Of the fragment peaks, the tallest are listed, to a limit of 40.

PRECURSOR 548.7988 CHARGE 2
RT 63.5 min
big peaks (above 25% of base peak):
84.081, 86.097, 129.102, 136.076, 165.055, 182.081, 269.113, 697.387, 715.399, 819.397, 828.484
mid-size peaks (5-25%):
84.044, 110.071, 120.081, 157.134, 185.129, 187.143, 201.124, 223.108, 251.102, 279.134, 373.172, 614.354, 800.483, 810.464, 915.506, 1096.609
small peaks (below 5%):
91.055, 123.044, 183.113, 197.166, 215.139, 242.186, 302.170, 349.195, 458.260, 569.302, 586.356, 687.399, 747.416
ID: KLSEGVTISY
Conf.: 0.99
Modifications: none; Calculated monoisotopic mass: 1095.5812 Da; Precursor mass error: +1.7 ppm
Fragment annotation:
182.081 y1
269.113 y2
242.186 b2
458.260 b4
614.354 b6
715.399 b7
828.484 b8
915.506 b9
251.102 y2-H2O
697.387 b7-H2O
349.195 b7-H2O++
810.464 b8-H2O
586.356 a6
687.399 a7
800.483 a8
183.113 internal LS-H2O
187.143 internal TI-CO
201.124 internal LS
215.139 internal TI
302.170 internal TIS
373.172 internal SEGV
84.044 imm. E-H2O
84.081 imm. K-NH3
86.097 imm. L/I
136.076 imm. Y

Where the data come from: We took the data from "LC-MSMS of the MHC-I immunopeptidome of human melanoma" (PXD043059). In terms of species, the sample is from Homo sapiens. Sample details: extract: MHC class I immunoprecipitated peptides. No protease was used to prepare these peptides. The mass spectrometer used for acquisition was orbitrap.